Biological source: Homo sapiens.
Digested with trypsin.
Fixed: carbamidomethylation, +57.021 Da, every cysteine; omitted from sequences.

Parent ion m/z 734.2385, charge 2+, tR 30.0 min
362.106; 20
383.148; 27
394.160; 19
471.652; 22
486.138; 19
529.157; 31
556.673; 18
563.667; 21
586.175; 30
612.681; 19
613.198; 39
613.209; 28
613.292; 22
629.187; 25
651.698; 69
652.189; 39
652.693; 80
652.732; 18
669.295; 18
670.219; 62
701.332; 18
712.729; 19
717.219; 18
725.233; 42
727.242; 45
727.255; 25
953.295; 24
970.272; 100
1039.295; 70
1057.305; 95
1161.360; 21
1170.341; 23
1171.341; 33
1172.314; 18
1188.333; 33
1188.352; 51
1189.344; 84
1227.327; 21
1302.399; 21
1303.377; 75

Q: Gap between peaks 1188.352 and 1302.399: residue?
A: The match is asparagine (N): gap 114.047, residue mass 114.043.

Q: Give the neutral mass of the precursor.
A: In daltons, 1466.462, from (m/z − 1.00728) × 2.

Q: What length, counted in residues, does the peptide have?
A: Length: 13 residues.

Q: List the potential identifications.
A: GGHMDDGGY(+79.97)SMNF (near certain, 99%)

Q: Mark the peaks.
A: b_4 = 383.148, b_6 = 613.198, b_7 = 670.219, b_8 = 727.242, b_9 = 970.272, b_10 = 1057.305, b_10²⁺ = 529.157, b_11 = 1188.352, b_12 = 1302.399, b_12²⁺ = 651.698, b_10-H2O = 1039.295, b_11-H2O = 1170.341, precursor-H2O²⁺ = 725.233, b_11-H2O+i = 1171.341

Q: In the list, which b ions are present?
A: b4, b6, b7, b8, b9, b10, b11 and b12.

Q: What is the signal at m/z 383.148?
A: For m/z 383.148, the assignment is b_4: the first 4 residues (GGHM), charge 1+.

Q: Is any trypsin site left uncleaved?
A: No missed cleavages.

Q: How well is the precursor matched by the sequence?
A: Calc. m/z 734.2389, error -0.5 ppm.